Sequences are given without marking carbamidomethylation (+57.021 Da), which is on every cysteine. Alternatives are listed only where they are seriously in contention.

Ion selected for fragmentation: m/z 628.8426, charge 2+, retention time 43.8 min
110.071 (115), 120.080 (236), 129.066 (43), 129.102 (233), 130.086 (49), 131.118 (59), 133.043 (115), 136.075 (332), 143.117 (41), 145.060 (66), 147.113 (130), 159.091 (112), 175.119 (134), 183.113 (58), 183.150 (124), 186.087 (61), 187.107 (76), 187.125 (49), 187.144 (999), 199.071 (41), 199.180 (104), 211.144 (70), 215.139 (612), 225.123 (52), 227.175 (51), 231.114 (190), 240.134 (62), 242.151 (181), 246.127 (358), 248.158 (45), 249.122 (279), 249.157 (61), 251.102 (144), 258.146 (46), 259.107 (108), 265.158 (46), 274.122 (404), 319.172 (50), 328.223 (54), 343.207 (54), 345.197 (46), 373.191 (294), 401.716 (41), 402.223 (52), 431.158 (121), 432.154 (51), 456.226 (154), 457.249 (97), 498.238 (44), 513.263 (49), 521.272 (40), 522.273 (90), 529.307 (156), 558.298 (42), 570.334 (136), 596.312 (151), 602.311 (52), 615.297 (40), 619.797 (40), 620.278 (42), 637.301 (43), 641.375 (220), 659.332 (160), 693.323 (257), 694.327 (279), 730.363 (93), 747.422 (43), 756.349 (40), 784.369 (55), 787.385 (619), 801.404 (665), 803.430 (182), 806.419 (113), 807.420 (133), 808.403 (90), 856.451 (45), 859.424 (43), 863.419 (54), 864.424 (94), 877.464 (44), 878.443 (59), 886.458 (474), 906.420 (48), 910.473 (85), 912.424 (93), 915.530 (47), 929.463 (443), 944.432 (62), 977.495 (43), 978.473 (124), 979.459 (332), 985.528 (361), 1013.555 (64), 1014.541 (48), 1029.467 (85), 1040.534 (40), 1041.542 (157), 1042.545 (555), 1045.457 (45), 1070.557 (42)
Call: TILQCALNRPA, 0.99
Modifications: only the fixed ones | Theoretical neutral mass: 1255.6707 Da | Precursor mass error: -0.0 ppm | Cleavages seen: 8 of 10 | Protein match: Annexin A7 (Anxa7, Q07076) | Position in protein: 384-394 | Species: Mus musculus | Measured neutral mass: 1255.671 Da | Specificity: one end was not made by the enzyme | Order taken from the database: T1-I2, P10-A11
Explained peaks:
187.107  y2
343.207  y3
457.249  y4
570.334  y5
641.375  y6
801.404  y7
929.463  y8
1042.545  y9
215.139  b2
328.223  b3
784.369  y7-NH3
912.424  y8-NH3
513.263  y9-NH3(2+)
187.144  a2
133.043  imm. C(cam)

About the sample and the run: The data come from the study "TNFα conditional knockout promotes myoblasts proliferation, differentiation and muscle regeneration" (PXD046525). The sample was obtained from Mus musculus. Recorded for this sample: material: primary myoblasts; genotype: floxed control (Tnf flox); time: 2 days differentiation; extract: cytoplasmic protein fraction. Peptides were generated by digestion with trypsin. Acquisition: HCD on Orbitrap Exploris 480.